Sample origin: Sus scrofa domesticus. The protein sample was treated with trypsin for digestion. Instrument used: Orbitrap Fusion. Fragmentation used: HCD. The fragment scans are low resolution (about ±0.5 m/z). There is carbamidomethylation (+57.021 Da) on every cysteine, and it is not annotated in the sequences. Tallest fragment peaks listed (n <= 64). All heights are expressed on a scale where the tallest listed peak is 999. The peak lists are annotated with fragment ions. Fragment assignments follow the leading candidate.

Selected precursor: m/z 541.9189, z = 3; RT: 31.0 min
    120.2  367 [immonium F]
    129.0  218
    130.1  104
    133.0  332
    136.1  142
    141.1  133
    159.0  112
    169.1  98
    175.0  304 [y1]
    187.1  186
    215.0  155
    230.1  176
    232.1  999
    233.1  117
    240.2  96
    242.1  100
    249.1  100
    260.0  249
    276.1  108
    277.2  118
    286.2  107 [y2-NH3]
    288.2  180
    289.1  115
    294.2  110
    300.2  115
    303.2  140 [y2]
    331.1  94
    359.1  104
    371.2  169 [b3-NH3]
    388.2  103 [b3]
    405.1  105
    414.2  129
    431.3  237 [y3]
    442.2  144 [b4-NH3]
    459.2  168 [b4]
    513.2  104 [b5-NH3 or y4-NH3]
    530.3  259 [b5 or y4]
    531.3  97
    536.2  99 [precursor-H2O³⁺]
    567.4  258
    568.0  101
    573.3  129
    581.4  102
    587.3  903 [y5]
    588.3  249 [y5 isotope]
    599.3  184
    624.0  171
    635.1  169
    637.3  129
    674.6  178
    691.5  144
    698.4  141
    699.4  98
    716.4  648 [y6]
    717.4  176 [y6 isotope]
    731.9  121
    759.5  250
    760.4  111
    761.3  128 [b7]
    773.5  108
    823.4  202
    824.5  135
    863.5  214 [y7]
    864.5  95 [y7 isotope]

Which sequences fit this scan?
QCVAACAFEGVQQR (prob. 0.99)

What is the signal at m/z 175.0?
The identity of the m/z 175.0 peak is y1: the last residue (R), charge 1+.

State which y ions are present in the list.
y1, y2, y3, y5, y6 and y7.